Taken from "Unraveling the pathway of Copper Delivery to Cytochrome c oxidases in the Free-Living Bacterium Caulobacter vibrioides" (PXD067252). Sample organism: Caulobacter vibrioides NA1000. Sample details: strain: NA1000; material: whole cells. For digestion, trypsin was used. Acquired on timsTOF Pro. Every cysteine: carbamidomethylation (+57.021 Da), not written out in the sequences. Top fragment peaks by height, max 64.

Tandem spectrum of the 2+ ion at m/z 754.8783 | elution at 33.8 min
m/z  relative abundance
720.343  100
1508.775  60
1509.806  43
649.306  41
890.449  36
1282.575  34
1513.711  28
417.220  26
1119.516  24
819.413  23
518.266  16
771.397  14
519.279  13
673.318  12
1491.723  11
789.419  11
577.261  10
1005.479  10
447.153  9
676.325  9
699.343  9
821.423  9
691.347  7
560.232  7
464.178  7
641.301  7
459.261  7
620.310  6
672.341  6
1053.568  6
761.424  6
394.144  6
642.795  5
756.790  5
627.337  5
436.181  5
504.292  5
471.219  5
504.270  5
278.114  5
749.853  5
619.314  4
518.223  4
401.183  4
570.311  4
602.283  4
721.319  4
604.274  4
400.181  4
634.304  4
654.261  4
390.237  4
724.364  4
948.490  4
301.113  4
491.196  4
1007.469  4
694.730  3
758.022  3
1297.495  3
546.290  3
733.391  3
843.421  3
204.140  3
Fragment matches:
| m/z | ion |
|---|---|
| 417.22 | y4+ |
| 518.27 | y5+ +T |
| 649.31 | y6+ +M |
| 720.34 | y7+ +A |
| 819.41 | y8+ +V |
| 890.45 | y9+ +A |
| 1005.48 | y10+ +D |
| 1119.52 | y11+ +N |
| 1282.58 | y12+ +Y |
| 390.24 | b3+ +LLY |
| 619.31 | b5+ +ND |
| 789.42 | b7+ +AV |
| 602.28 | b5-NH3+ |
| 672.34 | b6-H2O+ |
| 673.32 | b6-NH3+ |
| 771.40 | b7-H2O+ |
| 843.42 | b8-NH3+ |
| 278.11 | internal YN |
| 301.11 | internal NDA |
| 400.18 | internal NDAV |
| 464.18 | internal YNDA |
Peptide candidates:
* LLYNDAVAMTGGQR | 0.99
Elemental formula: C64H105N19O21S; Precursor error: -2.2 ppm; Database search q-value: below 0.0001; From protein: 2-oxoacid ferredoxin oxidoreductase Vor (vor, A0A0H3CCR2); Order taken from the database: G11-R14